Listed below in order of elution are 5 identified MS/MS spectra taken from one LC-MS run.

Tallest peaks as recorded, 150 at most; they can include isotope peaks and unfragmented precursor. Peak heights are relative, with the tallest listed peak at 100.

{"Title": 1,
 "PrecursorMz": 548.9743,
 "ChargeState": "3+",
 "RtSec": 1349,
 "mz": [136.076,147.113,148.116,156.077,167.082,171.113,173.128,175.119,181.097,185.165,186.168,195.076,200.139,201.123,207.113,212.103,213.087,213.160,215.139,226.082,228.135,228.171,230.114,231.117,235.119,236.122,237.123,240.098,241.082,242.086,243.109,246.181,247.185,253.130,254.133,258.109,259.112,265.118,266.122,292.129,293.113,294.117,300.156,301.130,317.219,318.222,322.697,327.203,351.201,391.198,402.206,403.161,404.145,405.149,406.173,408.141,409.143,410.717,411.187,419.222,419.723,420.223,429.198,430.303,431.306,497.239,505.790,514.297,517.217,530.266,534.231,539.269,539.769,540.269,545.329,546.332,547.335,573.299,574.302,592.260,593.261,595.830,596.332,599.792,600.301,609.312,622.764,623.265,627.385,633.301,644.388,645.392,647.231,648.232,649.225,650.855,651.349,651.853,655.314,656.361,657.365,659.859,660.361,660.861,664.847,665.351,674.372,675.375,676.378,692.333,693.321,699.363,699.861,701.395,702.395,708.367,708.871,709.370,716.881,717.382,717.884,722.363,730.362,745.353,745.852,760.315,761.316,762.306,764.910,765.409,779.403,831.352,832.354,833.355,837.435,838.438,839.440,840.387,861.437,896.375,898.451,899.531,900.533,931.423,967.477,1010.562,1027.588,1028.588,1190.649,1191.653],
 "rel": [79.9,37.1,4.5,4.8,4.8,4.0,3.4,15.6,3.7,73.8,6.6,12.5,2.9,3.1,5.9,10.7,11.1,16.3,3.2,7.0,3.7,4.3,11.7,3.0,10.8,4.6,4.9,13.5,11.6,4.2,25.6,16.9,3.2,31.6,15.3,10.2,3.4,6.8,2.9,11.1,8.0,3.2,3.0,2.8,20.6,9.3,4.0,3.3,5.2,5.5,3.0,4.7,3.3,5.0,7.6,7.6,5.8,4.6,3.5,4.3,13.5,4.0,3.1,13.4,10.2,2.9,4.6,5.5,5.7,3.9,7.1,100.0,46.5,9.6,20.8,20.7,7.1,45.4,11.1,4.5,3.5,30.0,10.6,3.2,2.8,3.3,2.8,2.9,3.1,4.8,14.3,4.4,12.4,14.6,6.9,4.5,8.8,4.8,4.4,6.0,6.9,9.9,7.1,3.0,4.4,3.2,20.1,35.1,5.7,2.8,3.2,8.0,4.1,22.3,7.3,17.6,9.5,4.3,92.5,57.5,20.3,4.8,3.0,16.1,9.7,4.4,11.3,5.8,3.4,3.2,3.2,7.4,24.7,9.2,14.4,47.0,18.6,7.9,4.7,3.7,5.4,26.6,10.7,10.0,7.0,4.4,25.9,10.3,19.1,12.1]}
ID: VINQYQVVKPTAER
Assignment confidence: 99%
Annotated peaks: 136.076 = immonium Y; 175.119 = y1; 185.165 = a2; 186.168 = a2 13C; 213.160 = b2; 230.114 = y4-17(2+); 327.203 = b3; 351.201 = y6(2+); 391.198 = int YQV; 406.173 = int NQY; 505.790 = y9-17(2+); 514.297 = y9(2+); 534.231 = int NQYQ; 573.299 = y5; 574.302 = y5 13C; 595.830 = y10(2+); 596.332 = y10(2+) 13C; 650.855 = y11-18(2+); 651.349 = y11-17(2+); 651.853 = y11-17(2+) 13C; 659.859 = y11(2+); 660.361 = y11(2+) 13C; 660.861 = y11(2+) 13C2; 701.395 = y6; 702.395 = y6 13C; 708.367 = y12-17(2+); 708.871 = y12-17(2+) 13C; 709.370 = y12-17(2+) 13C2; 716.881 = y12(2+); 717.382 = y12(2+) 13C; 717.884 = y12(2+) 13C2; 764.910 = y13-17(2+); 765.409 = y13-17(2+) 13C; 899.531 = y8; 900.533 = y8 13C; 1010.562 = y9-17; 1027.588 = y9; 1028.588 = y9 13C; 1190.649 = y10; 1191.653 = y10 13C

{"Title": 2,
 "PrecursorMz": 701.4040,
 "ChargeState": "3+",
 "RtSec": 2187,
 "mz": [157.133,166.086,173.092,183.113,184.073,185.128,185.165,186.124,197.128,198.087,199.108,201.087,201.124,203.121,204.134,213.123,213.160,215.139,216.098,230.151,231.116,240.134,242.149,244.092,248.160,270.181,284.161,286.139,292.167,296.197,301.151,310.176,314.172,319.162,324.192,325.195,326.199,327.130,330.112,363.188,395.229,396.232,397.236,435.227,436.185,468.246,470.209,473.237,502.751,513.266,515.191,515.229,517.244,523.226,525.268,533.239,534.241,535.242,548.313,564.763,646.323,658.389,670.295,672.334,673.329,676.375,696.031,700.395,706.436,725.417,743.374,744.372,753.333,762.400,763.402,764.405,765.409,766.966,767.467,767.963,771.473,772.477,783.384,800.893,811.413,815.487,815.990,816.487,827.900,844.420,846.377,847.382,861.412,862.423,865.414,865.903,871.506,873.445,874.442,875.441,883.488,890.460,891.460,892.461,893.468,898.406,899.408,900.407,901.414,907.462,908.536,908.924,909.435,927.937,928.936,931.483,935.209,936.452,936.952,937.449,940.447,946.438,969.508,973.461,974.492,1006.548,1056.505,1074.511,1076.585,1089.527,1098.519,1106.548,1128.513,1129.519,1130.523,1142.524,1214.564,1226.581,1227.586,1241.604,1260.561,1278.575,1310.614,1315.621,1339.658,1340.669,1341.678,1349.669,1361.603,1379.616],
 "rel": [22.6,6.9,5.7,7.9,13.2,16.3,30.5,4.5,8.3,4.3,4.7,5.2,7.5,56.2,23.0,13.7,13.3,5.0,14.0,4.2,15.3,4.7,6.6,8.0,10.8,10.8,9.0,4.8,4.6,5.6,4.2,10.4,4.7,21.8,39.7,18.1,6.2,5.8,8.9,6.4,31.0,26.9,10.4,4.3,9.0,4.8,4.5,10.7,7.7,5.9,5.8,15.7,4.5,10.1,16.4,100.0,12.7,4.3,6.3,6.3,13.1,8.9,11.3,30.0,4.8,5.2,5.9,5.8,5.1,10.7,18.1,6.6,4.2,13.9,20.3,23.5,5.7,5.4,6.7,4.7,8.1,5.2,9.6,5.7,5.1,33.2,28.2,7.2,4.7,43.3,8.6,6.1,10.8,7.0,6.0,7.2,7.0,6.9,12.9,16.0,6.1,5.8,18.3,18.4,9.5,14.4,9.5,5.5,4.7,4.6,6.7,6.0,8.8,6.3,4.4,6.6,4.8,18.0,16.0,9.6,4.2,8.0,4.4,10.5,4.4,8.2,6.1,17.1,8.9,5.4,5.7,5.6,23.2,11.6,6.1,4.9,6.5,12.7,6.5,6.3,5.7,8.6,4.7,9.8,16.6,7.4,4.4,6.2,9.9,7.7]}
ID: NTKEPPLSLTIHLTSPVVR
Assignment confidence: 90%
Annotated peaks: 198.087 = b2-18; 216.098 = b2; 473.237 = b4; 658.389 = y6; 763.402 = b7-17; 766.966 = y14(2+); 767.467 = y14(2+) 13C; 767.963 = y14(2+) 13C2; 771.473 = y7; 772.477 = y7 13C; 815.487 = y15(2+); 815.990 = y15(2+) 13C; 816.487 = y15(2+) 13C2; 871.506 = y16-17(2+); 908.536 = y8

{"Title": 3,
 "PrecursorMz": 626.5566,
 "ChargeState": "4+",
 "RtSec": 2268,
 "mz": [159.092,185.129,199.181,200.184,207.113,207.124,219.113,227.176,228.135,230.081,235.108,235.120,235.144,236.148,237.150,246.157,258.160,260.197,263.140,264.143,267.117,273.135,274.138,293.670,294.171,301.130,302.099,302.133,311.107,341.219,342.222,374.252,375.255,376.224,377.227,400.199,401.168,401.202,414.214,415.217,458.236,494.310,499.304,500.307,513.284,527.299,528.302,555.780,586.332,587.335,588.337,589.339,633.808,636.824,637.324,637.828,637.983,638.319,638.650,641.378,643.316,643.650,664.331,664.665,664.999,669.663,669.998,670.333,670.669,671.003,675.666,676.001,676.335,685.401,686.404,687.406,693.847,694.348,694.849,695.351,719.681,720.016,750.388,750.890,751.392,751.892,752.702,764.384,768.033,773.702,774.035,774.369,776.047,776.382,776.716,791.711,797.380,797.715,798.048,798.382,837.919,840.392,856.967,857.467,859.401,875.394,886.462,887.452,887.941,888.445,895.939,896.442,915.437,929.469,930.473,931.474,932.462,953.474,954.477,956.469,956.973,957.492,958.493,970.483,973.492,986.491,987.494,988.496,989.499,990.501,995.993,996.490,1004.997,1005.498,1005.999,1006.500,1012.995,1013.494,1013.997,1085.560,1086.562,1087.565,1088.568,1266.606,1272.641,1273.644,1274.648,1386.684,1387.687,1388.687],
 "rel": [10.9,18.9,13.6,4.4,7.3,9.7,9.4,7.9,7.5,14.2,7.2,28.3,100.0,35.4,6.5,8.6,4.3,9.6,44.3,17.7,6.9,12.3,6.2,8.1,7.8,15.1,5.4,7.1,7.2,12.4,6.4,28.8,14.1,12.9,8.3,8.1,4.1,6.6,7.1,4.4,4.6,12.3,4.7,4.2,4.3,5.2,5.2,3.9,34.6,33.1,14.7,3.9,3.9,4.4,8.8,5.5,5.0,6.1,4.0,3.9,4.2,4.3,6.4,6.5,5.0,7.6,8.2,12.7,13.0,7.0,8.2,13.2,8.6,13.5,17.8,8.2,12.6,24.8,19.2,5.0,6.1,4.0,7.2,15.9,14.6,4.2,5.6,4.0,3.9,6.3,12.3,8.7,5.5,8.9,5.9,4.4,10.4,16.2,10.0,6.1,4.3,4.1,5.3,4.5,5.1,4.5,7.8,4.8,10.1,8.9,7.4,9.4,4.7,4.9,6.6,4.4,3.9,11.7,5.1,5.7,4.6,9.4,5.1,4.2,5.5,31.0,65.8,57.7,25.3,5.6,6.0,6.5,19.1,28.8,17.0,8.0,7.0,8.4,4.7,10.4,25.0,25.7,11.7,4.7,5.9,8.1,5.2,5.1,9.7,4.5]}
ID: LAYM[Oxidation]PHTFFIGDHANMFPHLK
Assignment confidence: 90%
Annotated peaks: 185.129 = b2; 260.197 = y2; 494.310 = y4; 633.808 = y11(2+); 637.983 = y16(3+); 638.319 = y16(3+) 13C; 638.650 = y16(3+) 13C2; 641.378 = y5; 670.333 = y17(3+); 670.669 = y17(3+) 13C; 671.003 = y17(3+) 13C2; 773.702 = y19(3+); 774.035 = y19(3+) 13C; 774.369 = y19(3+) 13C2; 797.380 = y20(3+); 797.715 = y20(3+) 13C; 798.048 = y20(3+) 13C2; 798.382 = y20(3+) 13C3; 886.462 = y7; 887.941 = y15(2+); 888.445 = y15(2+) 13C; 956.469 = y16(2+); 956.973 = y16(2+) 13C; 957.492 = y8; 958.493 = y8 13C; 995.993 = y17-18(2+); 996.490 = y17-18(2+) 13C; 1004.997 = y17(2+); 1005.498 = y17(2+) 13C; 1005.999 = y17(2+) 13C2; 1006.500 = y17(2+) 13C3; 1266.606 = y11

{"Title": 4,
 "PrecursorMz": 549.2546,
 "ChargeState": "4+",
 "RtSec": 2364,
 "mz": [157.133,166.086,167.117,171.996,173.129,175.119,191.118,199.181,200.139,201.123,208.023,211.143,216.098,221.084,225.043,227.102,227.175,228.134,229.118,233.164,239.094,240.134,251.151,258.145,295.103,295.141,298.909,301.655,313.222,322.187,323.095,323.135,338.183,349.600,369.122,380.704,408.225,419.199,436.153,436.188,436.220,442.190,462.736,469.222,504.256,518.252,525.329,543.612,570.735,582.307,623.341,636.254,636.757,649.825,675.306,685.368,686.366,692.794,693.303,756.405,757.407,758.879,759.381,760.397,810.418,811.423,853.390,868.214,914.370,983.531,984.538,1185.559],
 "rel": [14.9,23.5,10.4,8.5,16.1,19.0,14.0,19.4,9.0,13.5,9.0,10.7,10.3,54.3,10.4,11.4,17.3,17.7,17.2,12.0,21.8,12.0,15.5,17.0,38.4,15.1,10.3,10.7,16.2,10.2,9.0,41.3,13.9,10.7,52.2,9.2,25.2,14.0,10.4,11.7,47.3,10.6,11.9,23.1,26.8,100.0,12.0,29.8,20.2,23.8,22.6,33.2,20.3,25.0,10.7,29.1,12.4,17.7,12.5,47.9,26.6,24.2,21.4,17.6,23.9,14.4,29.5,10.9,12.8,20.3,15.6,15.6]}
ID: M[Oxidation]KEHQEDPEMLIDLMYR
Assignment confidence: 90%
Annotated peaks: 175.119 = y1; 338.183 = y2; 469.222 = y3; 570.735 = b9(2+); 582.307 = y4; 636.254 = b10(2+); 636.757 = b10(2+) 13C; 692.794 = b11(2+); 810.418 = y6; 811.423 = y6 13C; 914.370 = b7

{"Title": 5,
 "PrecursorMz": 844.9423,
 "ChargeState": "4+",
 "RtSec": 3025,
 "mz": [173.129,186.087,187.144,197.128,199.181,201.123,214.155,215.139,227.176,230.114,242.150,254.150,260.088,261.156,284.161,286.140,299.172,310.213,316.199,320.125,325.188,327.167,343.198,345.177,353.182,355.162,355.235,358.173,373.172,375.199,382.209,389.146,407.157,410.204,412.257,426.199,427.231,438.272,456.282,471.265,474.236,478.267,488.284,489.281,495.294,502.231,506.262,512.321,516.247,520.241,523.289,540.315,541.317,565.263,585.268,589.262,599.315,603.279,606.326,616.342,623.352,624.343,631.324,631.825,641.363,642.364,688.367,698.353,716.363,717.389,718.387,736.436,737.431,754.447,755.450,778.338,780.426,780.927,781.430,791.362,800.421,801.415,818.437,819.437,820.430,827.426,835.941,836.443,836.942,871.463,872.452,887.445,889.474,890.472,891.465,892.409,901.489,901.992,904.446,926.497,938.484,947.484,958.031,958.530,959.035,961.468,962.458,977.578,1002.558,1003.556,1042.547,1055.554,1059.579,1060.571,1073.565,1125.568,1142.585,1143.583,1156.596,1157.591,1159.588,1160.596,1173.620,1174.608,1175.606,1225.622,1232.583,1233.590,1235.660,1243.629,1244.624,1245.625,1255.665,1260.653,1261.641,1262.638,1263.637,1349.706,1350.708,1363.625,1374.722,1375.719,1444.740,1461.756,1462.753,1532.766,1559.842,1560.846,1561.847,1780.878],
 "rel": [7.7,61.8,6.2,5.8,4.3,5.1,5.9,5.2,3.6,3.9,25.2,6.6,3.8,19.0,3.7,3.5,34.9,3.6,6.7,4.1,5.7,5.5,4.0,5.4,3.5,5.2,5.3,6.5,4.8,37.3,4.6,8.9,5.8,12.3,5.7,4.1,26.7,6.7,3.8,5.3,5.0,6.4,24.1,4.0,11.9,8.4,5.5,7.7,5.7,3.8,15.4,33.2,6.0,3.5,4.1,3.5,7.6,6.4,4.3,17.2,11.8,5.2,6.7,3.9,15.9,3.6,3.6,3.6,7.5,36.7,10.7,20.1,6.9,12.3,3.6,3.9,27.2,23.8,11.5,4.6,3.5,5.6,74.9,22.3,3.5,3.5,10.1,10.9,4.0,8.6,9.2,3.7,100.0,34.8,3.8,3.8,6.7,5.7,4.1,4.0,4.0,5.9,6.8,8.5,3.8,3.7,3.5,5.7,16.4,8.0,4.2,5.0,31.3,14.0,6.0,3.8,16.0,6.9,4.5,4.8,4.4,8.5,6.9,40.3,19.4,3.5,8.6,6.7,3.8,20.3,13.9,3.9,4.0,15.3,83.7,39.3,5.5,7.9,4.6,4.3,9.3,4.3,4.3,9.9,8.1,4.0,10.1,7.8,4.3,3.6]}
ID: TSLLDNM[Oxidation]IGVGDMVLLEPLNEETFINNLKK
Assignment confidence: 85%
Annotated peaks: 284.161 = b3-18; 780.426 = y13(2+); 780.927 = y13(2+) 13C; 781.430 = y13(2+) 13C2; 791.362 = b7; 835.941 = y14-18(2+); 836.443 = y14-18(2+) 13C; 836.942 = y14-18(2+) 13C2; 901.489 = y15(2+); 901.992 = y15(2+) 13C; 904.446 = b8; 958.031 = y16(2+); 958.530 = y16(2+) 13C; 959.035 = y16(2+) 13C2; 961.468 = b9; 977.578 = y8; 1232.583 = b12; 1233.590 = b12 13C; 1235.660 = y10; 1349.706 = y11; 1350.708 = y11 13C; 1363.625 = b13; 1559.842 = y13; 1560.846 = y13 13C; 1561.847 = y13 13C2

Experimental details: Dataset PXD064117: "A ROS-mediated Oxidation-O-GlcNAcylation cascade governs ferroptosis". Sample from Homo sapiens. FOXK2 immunoprecipitates digested by S-Trap with trypsin/LysC; OGT gel bands in-gel trypsin digested, C8 ZipTip cleanup. nanoAcquity UPLC C18 nanoLC on Orbitrap Fusion Lumos; HCD-product-dependent EThcD for FOXK2, HCD for OGT. The sample: material: gel band of OGT protein; extract: SDS-PAGE in-gel trypsin digest. Enzyme used for proteolysis: trypsin. Instrument: Orbitrap Fusion Lumos (fragmentation by HCD).